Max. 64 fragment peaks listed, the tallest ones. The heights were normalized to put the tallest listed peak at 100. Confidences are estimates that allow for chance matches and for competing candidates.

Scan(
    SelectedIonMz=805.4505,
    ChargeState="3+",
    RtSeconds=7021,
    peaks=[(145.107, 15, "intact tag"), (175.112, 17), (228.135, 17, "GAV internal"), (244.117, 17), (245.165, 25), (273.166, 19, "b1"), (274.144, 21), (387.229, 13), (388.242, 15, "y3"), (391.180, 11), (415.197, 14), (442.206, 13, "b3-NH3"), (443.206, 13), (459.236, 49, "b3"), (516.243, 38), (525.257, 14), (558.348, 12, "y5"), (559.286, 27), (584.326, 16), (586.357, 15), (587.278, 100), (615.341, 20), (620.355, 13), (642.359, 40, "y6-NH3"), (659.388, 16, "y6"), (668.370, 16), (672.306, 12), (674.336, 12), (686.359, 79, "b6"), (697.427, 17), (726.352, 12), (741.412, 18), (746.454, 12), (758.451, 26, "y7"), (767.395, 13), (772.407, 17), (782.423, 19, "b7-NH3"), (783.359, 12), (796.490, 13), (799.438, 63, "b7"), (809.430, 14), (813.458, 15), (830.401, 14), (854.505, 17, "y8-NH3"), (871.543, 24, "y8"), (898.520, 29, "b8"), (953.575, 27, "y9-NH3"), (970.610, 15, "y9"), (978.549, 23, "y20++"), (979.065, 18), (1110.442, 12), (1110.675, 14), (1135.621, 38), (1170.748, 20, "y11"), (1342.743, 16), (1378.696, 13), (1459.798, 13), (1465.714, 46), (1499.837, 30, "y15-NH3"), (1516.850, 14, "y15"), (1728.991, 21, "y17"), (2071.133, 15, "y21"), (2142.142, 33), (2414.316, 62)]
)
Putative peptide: (+144.10)-QADGAVLVSSGDTVVLVTAVGRR
Reliability: 0.99
Molecular formula: C100[13C]3H180N31[15N]O34 | Mass error: -4.7 ppm | Bonds covered: 13 of 22 | Source protein: Polyribonucleotide nucleotidyltransferase (pnp, B5EMD4) | Protein's organism: Acidithiobacillus ferrooxidans

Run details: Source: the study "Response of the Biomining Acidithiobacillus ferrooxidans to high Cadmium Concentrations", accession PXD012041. Species sampled: Acidithiobacillus ferrooxidans ATCC 53993. Sample details: strain: ATCC 53993; material: cells; itraq mix: control (114), adapted to 100 mM CdSO4 (115), 60 min shock in 75 mM CdSO4 (116). enzyme=trypsin. Instrument for these spectra: TripleTOF 5600.